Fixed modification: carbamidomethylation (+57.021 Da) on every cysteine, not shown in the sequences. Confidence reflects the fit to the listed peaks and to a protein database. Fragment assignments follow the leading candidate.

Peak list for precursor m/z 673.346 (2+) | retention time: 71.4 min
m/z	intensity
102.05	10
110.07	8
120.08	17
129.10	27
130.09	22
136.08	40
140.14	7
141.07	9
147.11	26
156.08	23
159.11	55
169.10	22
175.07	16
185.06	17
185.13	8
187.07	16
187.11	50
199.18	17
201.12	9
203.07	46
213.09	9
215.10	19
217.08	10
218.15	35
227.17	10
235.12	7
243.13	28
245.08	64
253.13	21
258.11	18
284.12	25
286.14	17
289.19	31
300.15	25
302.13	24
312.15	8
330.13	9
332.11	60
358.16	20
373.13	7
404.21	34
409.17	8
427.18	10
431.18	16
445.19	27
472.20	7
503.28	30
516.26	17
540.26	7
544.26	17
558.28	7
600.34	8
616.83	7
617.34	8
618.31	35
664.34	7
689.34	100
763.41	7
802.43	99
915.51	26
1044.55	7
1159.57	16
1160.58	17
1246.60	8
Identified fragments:
689.34: y(7)
802.43: y(8)
245.08: int. DE
332.11: int. SDE
159.11: a(2)
187.11: b(2)
203.07: int. SD
618.31: y(6)
218.15: y(2)
404.21: y(4)
289.19: y(3)
503.28: y(5)
243.13: int. EL
445.19: int. SDEL
129.10: y(1)-H2O
915.51: y(9)
147.11: y(1)
300.15: int. LAD
284.12: b(3)-H2O
302.13: b(3)
130.09: y(1)-NH3
169.10: b(2)-H2O
358.16: int. DEL
215.10: int. DV
258.11: int. DAA
199.18: int. LL-CO
185.06: int. SD-H2O
286.14: int. ADV
516.26: a(5)
1160.58: y(11) iso1
544.26: b(5)
1159.57: y(11)
431.18: b(4)
175.07: int. SD-CO
187.07: int. AD
227.17: int. LL
217.08: int. DE-CO
102.05: immonium E
330.13: int. DVD
201.12: y(2)-NH3
185.13: int. LA
1246.60: y(12)
1044.55: y(10)
664.34: parent-H2O^2
Peptide call: VSDELLADVDAAK - 0.99
Formula: C57H96N14O23 | Theoretical neutral mass: 1344.6773 Da | Intensity explained: 84% | Cleavages seen: 12 of 12 | Organism: Brugia malayi | Observed mass: 1344.677 Da

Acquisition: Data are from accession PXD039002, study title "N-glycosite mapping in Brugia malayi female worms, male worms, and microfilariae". Organism(s): Brugia malayi. Sample conditions: material: whole worms; time: adult female; treatment: PNGase F deglycosylation in 18O water; extract: total tryptic peptides (no enrichment). Protease used: trypsin. Fragment spectra were generated by HCD and measured on Q Exactive.